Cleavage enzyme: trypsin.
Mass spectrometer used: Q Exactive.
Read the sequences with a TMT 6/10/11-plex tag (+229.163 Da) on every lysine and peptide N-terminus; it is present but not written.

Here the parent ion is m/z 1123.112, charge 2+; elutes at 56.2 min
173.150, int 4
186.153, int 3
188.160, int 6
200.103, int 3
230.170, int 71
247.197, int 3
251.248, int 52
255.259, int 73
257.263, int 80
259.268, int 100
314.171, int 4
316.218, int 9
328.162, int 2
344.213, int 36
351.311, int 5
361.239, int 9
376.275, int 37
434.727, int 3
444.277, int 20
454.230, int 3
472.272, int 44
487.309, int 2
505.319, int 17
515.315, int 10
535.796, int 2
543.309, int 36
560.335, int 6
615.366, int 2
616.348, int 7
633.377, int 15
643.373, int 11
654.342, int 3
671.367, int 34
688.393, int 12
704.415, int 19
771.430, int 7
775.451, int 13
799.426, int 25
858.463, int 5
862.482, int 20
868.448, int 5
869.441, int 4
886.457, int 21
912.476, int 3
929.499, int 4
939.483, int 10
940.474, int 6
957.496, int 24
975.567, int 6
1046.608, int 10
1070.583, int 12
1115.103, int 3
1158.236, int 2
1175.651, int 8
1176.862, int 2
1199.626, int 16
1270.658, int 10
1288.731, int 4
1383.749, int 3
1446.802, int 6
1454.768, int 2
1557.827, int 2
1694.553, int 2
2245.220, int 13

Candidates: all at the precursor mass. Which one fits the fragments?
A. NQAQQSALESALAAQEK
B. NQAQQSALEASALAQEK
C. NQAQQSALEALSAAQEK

NQAQQSALEALSAAQEK (C). Number of matched b and y ions: 18 for A, 19 for B and 22 for C.

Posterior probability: 99%
Explained peaks: QA internal at 200.103, tag ion at 230.170, ALE internal at 314.171, a1 at 316.218, QAQ internal at 328.162, b1 at 344.213, y1 at 376.275, a2 at 444.277, b2 at 472.272, y2-H2O at 487.309, y2 at 505.319, a3 at 515.315, b3 at 543.309, y3-H2O at 615.366, y3-NH3 at 616.348, y3 at 633.377, a4 at 643.373, b4-NH3 at 654.342, b4 at 671.367, y4 at 704.415, a5 at 771.430, y5 at 775.451, b5 at 799.426, a6 at 858.463, y6 at 862.482, b6-H2O at 868.448, b6 at 886.457, a7 at 929.499, b7-H2O at 939.483, b7-NH3 at 940.474, b7 at 957.496, y7 at 975.567, y8 at 1046.608, b8 at 1070.583, y9 at 1175.651, b9 at 1199.626, b10 at 1270.658, y10 at 1288.731, b11 at 1383.749, y12 at 1446.802, y13-NH3 at 1557.827, parent at 2245.220